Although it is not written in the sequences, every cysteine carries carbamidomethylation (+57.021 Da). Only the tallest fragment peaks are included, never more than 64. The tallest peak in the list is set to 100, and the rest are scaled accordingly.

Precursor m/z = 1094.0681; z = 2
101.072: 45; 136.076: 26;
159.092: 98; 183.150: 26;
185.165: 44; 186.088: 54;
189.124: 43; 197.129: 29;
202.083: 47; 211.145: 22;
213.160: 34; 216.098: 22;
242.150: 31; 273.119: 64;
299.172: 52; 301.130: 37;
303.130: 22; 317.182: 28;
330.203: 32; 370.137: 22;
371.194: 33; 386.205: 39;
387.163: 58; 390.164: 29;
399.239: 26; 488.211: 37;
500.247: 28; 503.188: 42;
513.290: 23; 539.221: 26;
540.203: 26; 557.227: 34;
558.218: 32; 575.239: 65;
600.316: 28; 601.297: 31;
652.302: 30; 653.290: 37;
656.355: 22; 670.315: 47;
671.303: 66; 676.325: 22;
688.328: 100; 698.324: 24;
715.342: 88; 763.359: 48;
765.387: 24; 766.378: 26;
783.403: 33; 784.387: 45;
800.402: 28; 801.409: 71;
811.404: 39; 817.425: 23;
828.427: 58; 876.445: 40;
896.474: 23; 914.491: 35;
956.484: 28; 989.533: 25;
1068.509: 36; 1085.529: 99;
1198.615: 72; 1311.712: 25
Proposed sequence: IVWNSDIQEIILSTNSGQIG
ID confidence: 99%
Other candidates: nothing close
Modifications: none; Chemical formula: C96H155N25O33; Calculated mass: 2186.1219 Da; Share of listed intensity explained: 49%; Bond coverage: 13 of 19; Protein match: ATP synthase epsilon chain, chloroplastic (atpE, P06285); Residues: 12-31; Cleavage: one end was not made by the enzyme; Order taken from the database: I1-V2, N4-S5, T14-G17, I19-G20
Marked peaks: Imm-Q (101.072) | Imm-W (159.092) | a2+ (185.165) | y2+ (189.124) | b2+ (213.160) | int SGQ (273.119) | y3-H2O+ (299.172) | int STN (303.130) | y3+ (317.182) | int IQE (371.194) | int SGQI (386.205) | int NSGQ (387.163) | int STNS (390.164) | b3+ (399.239) | int WNSD (503.188) | b5+ (600.316) | y7+ (676.325) | b6+ (715.342) | y8+ (763.359) | b7-NH3+ (811.404) | b7+ (828.427) | y9+ (876.445) | b8+ (956.484) | y10+ (989.533) | b9-NH3+ (1068.509) | b9+ (1085.529) | b10+ (1198.615)

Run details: The sample was obtained from Marchantia polymorpha. Enzymatic digestion was performed using trypsin. The measurements used Q Exactive as the mass spectrometer and HCD for fragmentation.